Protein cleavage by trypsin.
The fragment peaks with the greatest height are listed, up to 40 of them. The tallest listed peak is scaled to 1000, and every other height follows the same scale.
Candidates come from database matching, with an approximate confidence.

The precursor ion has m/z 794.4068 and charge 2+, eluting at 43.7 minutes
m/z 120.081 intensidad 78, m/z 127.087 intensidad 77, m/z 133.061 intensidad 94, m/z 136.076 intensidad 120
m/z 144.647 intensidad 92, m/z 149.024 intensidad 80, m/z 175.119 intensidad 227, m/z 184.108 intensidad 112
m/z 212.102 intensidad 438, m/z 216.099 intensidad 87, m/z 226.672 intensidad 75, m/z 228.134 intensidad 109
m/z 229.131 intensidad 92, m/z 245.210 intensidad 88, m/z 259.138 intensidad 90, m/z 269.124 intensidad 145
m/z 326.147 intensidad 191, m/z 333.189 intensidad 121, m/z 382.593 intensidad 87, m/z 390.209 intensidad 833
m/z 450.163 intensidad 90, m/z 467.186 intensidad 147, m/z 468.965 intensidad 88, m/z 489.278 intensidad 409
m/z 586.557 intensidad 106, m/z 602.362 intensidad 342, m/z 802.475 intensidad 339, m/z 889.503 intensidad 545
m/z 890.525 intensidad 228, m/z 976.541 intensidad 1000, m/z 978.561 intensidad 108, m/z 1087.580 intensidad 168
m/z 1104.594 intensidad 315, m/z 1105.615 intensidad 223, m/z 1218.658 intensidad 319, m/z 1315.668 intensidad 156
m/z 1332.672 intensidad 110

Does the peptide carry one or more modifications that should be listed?
No.

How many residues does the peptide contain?
It has 16 residues.

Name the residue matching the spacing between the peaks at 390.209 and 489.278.
A gap of 99.069 fits valine (V), residue mass 99.068.

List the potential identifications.
TGPNNQSSSLLVGGTR
How sure: secure, 99%

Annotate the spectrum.
976.54 = y10 | 390.21 = y4 | 889.50 = y9 | 212.10 = int PN | 489.28 = y5 | 602.36 = y6 | 802.48 = y8 | 1218.66 = y12 | 1104.59 = y11 | 175.12 = y1 | 326.15 = int PNN | 1087.58 = y11-NH3 | 1315.67 = y13-NH3 | 467.19 = b5-NH3 | 269.12 = int GPN | 333.19 = y3 | 184.11 = int PN-CO | 1332.67 = y13 | 228.13 = a3 | 259.14 = y2-NH3 | 216.10 = int QS

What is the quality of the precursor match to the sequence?
Expected m/z 794.4079; deviation -1.4 ppm.

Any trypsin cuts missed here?
No site was missed.

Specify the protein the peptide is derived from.
MI domain-containing protein (PTSG_05316, F2UA32, Salpingoeca rosetta), residues 385 to 400.

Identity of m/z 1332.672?
The peak at m/z 1332.672 is assigned to y13, which represents the last 13 residues (NNQSSSLLVGGTR), charge 1+.